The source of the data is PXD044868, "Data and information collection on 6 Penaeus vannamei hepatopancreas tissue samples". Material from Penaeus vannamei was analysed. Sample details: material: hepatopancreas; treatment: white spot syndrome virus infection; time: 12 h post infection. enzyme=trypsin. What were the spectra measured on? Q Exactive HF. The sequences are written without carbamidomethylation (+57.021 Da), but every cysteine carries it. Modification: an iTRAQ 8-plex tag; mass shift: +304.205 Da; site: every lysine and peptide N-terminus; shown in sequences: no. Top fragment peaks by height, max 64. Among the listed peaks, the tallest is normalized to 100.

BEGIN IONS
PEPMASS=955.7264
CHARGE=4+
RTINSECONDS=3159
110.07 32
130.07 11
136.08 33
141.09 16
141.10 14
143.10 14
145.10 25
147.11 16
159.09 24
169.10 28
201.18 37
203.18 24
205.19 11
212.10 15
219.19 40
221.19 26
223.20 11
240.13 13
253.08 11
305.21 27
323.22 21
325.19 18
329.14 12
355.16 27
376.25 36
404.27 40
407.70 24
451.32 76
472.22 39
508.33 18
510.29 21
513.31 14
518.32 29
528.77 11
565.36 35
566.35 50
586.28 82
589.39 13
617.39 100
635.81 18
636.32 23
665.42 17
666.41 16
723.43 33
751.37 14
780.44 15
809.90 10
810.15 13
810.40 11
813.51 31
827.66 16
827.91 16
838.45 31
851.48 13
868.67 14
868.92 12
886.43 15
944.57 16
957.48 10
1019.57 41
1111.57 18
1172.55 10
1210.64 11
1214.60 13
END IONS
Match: VNVPVMTNNDCDSVYGIVGDGVVCIDGTGGK
Posterior probability: 90%
Modifications: only the fixed ones | Elemental formula: C147[13C]14H263N43[15N]2O55S3 | Monoisotopic mass: 3818.8739 Da | Error: +0.7 ppm | Intensity explained: 36% | Bonds covered: 12 of 30 | Protein: chymotrypsin (chymotrypsin A, O18487) | Location: 186-216 | Neutral mass: 3818.876 Da | Peptide ends: one end was not made by the enzyme
Matched peaks:
136.08: immonium Y
305.21: intact tag
325.19: y4-NH3++
329.14: int(VGDG)
404.27: b1+
451.32: y1+
508.33: y2+
518.32: b2+
565.36: y3+
589.39: a3+
617.39: b3+
666.41: y4+
723.43: y5+
810.40: y14-H2O++
813.51: b5+
838.45: y6+
1111.57: y8+
1210.64: y9+